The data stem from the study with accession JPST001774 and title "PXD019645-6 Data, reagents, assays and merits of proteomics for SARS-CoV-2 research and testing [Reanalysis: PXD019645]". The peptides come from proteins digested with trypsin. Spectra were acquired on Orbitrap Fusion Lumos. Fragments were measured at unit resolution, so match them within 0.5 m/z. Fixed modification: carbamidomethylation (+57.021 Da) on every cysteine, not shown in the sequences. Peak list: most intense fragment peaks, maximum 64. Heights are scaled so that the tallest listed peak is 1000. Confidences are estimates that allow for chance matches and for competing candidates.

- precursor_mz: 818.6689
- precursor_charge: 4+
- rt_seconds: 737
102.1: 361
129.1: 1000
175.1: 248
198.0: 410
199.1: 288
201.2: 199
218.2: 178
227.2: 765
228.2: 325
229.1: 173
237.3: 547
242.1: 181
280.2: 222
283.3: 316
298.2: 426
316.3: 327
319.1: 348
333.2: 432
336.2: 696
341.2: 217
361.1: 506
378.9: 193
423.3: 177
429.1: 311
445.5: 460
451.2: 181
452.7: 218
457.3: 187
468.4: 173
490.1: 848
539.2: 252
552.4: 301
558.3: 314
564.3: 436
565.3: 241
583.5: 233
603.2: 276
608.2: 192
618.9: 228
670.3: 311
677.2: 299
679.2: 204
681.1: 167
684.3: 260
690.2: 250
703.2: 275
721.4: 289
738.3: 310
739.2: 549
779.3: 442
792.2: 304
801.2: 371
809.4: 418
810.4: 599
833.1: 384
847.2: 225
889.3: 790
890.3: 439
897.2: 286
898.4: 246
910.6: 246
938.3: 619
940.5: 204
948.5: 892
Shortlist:
- VHVSEEGAEPEAMLQVLGPKPALPAGTEDTAK: confident, 99%
Chemical formula: C142H231N37O49S; Bond coverage: 15 of 31; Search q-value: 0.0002; Observed mass: 3270.646 Da
Peak assignments:
y1-H2O	129.1
y2	218.2
y3	319.1
b3	336.2
b6++	341.2
b4	423.3
b5	552.4
b6	681.1
y7	721.4
b7	738.3
y8	792.2
b8	809.4
y17++	833.1
y9	889.3
y9 isotope	890.3
y18++	897.2
b17++	910.6
b9	938.3